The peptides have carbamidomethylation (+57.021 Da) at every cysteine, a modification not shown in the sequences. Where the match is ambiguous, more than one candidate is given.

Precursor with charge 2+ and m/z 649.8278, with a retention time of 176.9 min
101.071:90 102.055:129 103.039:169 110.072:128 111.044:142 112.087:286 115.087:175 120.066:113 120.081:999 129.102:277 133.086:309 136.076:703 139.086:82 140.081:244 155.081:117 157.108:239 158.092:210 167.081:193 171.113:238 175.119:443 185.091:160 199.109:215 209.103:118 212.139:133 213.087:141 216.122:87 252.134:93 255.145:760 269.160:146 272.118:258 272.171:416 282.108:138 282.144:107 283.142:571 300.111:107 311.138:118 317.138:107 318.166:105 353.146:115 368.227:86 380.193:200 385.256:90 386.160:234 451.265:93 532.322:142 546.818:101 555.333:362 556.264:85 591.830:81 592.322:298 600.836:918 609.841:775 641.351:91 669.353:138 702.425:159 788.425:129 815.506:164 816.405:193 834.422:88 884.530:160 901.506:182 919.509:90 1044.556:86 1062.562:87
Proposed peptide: RCS[Phospho]LGIFLPR - very high
Mods: phosphorylation on S3; Calculated monoisotopic mass: 1297.6366 Da; Bonds covered: 7 of 9; Protein match: Outer kinetochore KNL1 complex subunit KNL1 (KNL1, Q8NG31); Location: 1673-1682; Protein's organism: Homo sapiens
Interpreted peaks:
- 120.08: Imm-F
- 600.84: parent-H3PO4(2+)
- 255.15: y2-NH3
- 175.12: y1
- 272.17: y2
- 112.09: Imm-R-NH3
- 157.11: y1-H2O
- 386.16: b3-H3PO4
- 158.09: y1-NH3
- 815.51: y7
- 884.53: y8-H3PO4
- 702.43: y6
- 532.32: y4
- 669.35: b6-H3PO4
- 300.11: b2-NH3
- 317.14: b2
- 385.26: y3
- 368.23: y3-NH3
- 1044.56: y9-H3PO4
- 556.26: b5-H3PO4

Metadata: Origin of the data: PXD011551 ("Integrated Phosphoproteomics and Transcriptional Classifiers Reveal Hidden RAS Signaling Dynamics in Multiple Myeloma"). The sample is from Homo sapiens. Experimental condition: health: multiple myeloma; strain: MM.1S; extract: phosphopeptide enrichment (Fe3+-IMAC). The peptides result from digestion with trypsin. Setup: Q Exactive Plus, HCD.